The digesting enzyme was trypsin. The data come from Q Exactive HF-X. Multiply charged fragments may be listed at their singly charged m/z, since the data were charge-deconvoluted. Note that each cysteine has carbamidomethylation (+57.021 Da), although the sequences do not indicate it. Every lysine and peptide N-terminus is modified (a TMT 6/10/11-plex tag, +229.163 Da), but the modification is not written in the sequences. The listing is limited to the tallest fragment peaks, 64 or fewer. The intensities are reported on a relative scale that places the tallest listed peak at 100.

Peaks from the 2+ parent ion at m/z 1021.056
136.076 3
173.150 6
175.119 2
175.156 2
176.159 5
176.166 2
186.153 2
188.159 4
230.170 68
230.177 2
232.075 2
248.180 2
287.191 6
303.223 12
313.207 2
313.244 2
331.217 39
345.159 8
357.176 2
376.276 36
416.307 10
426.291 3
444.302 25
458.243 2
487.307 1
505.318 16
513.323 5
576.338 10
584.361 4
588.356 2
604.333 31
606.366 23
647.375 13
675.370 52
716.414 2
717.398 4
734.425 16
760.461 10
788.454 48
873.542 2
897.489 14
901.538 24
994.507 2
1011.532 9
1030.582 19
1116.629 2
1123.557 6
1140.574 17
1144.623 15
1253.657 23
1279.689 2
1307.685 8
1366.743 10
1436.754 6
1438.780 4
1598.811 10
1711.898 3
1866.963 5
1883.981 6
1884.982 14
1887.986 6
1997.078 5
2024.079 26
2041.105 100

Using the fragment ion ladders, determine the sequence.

From precursor m/z 1021.056 and charge 2+, the neutral mass comes to 2040.097 Da.

Start at 19.018 (water plus a proton) and follow the y series from the C-terminus:
y1 376.276: +357.258 = K(+229.16)
y2 505.318: +129.042 = E
y3 606.366: +101.048 = T
y4 734.425: +128.059 = Q
y5 897.489: +163.064 = Y
y6 1011.532: +114.043 = N
y7 1140.574: +129.042 = E
y8 1253.657: +113.083 = L/I
y9 1366.743: +113.086 = L/I
Interval from the last y ion to the full peptide (MH+): 674.36 = a gap, left open

From the N-terminus, the b series, with one proton (1.007) as its origin:
b1 331.217: +330.210 = T with the terminal +229.16
b2 444.302: +113.085 = L/I
b3 604.333: +160.031 = C(+57.02)
b4 675.370: +71.037 = A
b5 788.454: +113.084 = L/I
b6 901.538: +113.084 = L/I
b7 1030.582: +129.044 = E
b8 1144.623: +114.041 = N
b9 1307.685: +163.062 = Y

The matching peptide is TICAILENYQTEK; 2040.097 Da is its calculated mass. The ladders do not distinguish L from I.

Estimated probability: 0.99
Ion assignments:
376.28 y_1 +K
505.32 y_2 +E
606.37 y_3 +T
734.43 y_4 +Q
897.49 y_5 +Y
1011.53 y_6 +N
1140.57 y_7 +E
1253.66 y_8 +L
1366.74 y_9 +I
331.22 b_1 +T
444.30 b_2 +I
604.33 b_3 +C
675.37 b_4 +A
788.45 b_5 +I
901.54 b_6 +L
1030.58 b_7 +E
1144.62 b_8 +N
1307.69 b_9 +Y
487.31 y_2-H2O
588.36 y_3-H2O
716.41 y_4-H2O
717.40 y_4-NH3
994.51 y_6-NH3
1123.56 y_7-NH3
426.29 b_2-H2O
303.22 a_1
416.31 a_2
576.34 a_3
647.38 a_4
760.46 a_5
873.54 a_6
1116.63 a_8
1279.69 a_9
2041.11 prec
232.08 internal CA
345.16 internal ICA
357.18 internal LEN
458.24 internal ICAI
136.08 imm. Y
230.17 cleaved tag